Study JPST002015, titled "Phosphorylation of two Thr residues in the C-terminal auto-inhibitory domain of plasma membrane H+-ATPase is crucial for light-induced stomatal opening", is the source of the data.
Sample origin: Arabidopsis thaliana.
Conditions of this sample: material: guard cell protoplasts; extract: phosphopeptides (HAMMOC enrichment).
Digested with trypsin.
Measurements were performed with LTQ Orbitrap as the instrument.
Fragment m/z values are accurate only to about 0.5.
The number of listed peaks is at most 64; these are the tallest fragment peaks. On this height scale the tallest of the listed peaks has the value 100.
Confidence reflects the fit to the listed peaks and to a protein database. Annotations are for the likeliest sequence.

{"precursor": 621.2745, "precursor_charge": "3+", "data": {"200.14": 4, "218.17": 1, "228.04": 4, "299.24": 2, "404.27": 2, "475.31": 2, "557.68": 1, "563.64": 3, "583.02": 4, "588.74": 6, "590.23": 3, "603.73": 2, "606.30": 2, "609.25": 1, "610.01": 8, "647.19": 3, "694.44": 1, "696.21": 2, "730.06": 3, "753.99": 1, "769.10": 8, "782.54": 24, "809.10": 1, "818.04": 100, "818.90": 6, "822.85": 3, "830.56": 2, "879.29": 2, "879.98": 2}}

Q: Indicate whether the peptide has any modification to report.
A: Yes. Modification(s): phosphorylation on T9 and phosphorylation on T11.

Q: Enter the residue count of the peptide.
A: Residue count: 17.

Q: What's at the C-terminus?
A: The residue is lysine (K).

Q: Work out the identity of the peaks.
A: 590.23 (y10^2), 782.54 (y14^2), 818.04 (y15^2), 228.04 (b2), 730.06 (b13^2), 822.85 (b15^2), 769.10 (y15-H3PO4^2), 588.74 (prec-H3PO4^3)

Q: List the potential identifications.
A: NLAGDVIGT(+79.97)RT(+79.97)EAADAK
Match confidence: 0.99